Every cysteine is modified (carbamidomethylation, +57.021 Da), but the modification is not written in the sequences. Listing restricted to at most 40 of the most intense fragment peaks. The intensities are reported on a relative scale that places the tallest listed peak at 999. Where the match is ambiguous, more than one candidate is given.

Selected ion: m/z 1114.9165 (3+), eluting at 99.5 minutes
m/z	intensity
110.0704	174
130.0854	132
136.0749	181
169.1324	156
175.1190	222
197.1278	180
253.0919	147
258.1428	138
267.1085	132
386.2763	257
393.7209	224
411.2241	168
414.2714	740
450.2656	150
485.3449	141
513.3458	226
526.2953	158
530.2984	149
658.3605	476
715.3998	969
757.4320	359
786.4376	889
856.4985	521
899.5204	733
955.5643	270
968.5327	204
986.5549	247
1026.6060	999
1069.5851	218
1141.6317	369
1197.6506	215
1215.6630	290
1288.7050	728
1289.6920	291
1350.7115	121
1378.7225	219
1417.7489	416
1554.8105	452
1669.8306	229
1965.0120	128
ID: (+28.03)-ASAK(+28.03)VSDAISTQYPVVDHEFDAVVVGAGGAGLR - 90%
Chemical formula: C148H236N40O48
Theoretical neutral mass: 3341.7256 Da
Error: +0.6 ppm
Matched intensity: 95%
Backbone bonds with an ion: 21 of 32
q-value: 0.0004
Protein match: Succinate dehydrogenase [ubiquinone] flavoprotein subunit, mitochondrial (Sdha, Q8K2B3)
Protein's organism: Mus musculus
Precursor neutral mass: 3341.728 Da
Fragment matches:
110.07,immonium H
136.07,immonium Y
169.13,internal-PV-CO
175.12,y1
197.13,internal-PV
253.09,internal-DH
258.14,b3
267.11,internal-HE
386.28,a4
393.72,b8++
411.22,internal-PVVD
414.27,b4
450.27,b9++
485.34,a5
513.35,b5
530.30,y6
658.36,y8
715.40,b7
757.43,y9
786.44,b8
856.50,y10
899.52,b9
955.56,y11
968.53,b10-H2O
986.55,b10
1026.61,y12
1069.59,b11-H2O
1141.63,y13
1197.65,b12-H2O
1215.66,b12
1288.71,y14
1378.72,b13
1417.75,y15
1554.81,y16
1669.83,y17
1965.01,y20

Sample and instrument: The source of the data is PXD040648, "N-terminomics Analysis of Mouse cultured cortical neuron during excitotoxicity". The sample derives from Mus musculus. The sample: strain: C57BL/6; material: primary cortical neurons (embryonic, 7 days in vitro); medium: neurobasal medium with B27; extract: N-terminal peptide enrichment (TAILS); fraction: fraction 1. Digestion was done with trypsin. The mass spectrometer used was LTQ Orbitrap, with HCD as the fragmentation method.